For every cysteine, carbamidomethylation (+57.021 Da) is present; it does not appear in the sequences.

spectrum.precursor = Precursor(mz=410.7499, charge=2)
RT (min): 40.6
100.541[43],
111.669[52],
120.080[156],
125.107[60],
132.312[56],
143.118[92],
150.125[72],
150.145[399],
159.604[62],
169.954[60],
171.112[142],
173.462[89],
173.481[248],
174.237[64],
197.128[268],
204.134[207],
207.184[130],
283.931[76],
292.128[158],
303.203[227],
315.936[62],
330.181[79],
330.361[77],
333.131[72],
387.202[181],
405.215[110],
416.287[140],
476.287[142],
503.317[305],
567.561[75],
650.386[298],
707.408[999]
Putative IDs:
- LGFSLVGK [99%]
Molecular formula: C39H65N9O10
Calculated monoisotopic mass: 819.4854 Da
Mass error: -0.2 ppm
Matched intensity: 58%
Source protein: Polyamine N-acetyltransferase (SJAG_02296, B6K232)
Precursor neutral mass: 819.485 Da
Order not shown by the fragments: G7-K8
Annotation: y7 (707.408), y5 (503.317), y6 (650.386), y3 (303.203), y2 (204.134), b4-H2O (387.202), internal GFS (292.128), imm(F) (120.080), b2 (171.112), y4 (416.287), b4 (405.215), a2 (143.118)

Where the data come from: organism=Schizosaccharomyces japonicus. The study asks which proteins stably or transiently associate with the nuclear poly(A)-binding protein Pab2 in fission yeast Schizosaccharomyces japonicus, as part of work on Pab2's role in centromeric heterochromatin. Biotinylated proteins from a strain expressing Pab2-TurboID were compared with those from the untagged parental strain. The digesting enzyme was trypsin. The fragmentation method was HCD, and the measurements were made on Orbitrap Fusion.